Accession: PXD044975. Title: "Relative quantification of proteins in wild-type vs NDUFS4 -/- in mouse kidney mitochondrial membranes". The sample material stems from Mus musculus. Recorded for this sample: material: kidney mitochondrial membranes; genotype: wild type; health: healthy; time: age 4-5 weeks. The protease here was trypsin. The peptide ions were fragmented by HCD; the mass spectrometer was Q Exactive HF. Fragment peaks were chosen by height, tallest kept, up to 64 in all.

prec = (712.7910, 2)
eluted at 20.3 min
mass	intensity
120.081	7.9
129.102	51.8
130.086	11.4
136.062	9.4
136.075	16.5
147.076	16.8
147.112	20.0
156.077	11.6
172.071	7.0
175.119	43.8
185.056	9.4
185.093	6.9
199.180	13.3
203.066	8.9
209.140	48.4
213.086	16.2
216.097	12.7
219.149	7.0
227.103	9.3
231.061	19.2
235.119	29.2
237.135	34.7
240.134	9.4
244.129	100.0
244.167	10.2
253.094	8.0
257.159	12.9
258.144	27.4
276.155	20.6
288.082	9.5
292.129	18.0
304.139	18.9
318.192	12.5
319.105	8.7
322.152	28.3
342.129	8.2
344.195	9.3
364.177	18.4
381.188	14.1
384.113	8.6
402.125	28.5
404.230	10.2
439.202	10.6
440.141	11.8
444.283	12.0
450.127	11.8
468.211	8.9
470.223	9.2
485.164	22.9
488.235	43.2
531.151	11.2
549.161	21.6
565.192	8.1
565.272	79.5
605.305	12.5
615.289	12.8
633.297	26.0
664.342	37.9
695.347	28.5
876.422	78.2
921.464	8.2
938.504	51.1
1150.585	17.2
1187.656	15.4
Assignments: y1 (147.08), y2 (244.13), y3 (381.19), y5 (565.27), y6 (664.34), y8 (876.42), b2 (231.06), b3 (288.08), b4 (402.13), b5 (549.16), y2-NH3 (227.10), b4-H2O (384.11), b5-CH4SO (485.16), b5-H2O (531.15), a2 (203.07), internal-PSH-H2O (304.14), internal-GNM(+15.99) (319.11), internal-PSH (322.15), internal-PDVPSH (633.30)
Suggested sequence: DDGNM(+15.99)PDVPSHPQ
Est. probability: 99%
Runners-up: none in contention
Modifications: oxidation on M5
Calculated mass: 1423.5674 Da
Mass error: +0.0 ppm
Intensity explained: 41%
Backbone bonds with an ion: 9 of 12
Source protein: NADH dehydrogenase [ubiquinone] 1 alpha subcomplex subunit 3 (Ndufa3, Q9CQ91)
Position in protein: 59-71
Protein's organism: Mus musculus
Neutral mass: 1423.567 Da
Specificity: one end was not made by the enzyme
Stretches of unproven order: P6-D7, P9-S10